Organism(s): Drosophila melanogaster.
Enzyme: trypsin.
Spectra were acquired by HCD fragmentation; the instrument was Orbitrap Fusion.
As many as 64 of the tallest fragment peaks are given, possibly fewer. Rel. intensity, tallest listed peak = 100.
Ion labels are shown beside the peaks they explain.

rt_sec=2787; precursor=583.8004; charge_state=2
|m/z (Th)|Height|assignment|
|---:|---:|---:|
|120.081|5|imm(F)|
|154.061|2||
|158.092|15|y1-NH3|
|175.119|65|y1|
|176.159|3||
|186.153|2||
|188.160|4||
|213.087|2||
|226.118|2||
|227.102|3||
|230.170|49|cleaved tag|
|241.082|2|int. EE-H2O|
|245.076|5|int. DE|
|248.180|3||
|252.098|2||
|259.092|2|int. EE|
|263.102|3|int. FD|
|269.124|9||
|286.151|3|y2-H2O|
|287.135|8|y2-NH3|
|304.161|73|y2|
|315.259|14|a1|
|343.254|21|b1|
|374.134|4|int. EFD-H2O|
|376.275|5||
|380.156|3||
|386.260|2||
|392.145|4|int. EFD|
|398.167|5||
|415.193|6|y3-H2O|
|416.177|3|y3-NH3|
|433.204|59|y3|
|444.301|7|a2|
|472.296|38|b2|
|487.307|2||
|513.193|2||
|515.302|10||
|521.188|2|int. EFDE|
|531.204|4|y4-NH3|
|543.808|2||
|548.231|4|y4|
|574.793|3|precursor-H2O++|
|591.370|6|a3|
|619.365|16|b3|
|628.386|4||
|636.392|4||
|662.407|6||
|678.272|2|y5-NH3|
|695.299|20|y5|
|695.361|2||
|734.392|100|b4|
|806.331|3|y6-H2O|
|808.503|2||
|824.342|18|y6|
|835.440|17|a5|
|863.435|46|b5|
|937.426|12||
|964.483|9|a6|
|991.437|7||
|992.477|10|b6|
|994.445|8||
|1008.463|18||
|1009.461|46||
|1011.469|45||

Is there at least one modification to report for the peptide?
Yes, it is modified: a TMT 6/10/11-plex tag on the N-terminus.

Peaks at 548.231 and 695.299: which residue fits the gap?
Spacing 147.068 -> phenylalanine (F), residue mass 147.068.

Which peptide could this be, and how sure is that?
[+229.1629]-LEFDEER
Confidence in the match: high
Also possible: none close

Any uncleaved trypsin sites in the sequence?
No site was missed.

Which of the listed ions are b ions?
b1, b2, b3, b4, b5 and b6.

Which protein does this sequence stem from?
GH14494p (Dmel\CG17919, Q9VI09), residues 146 to 152.

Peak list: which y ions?
y1, y2, y3, y4, y5 and y6.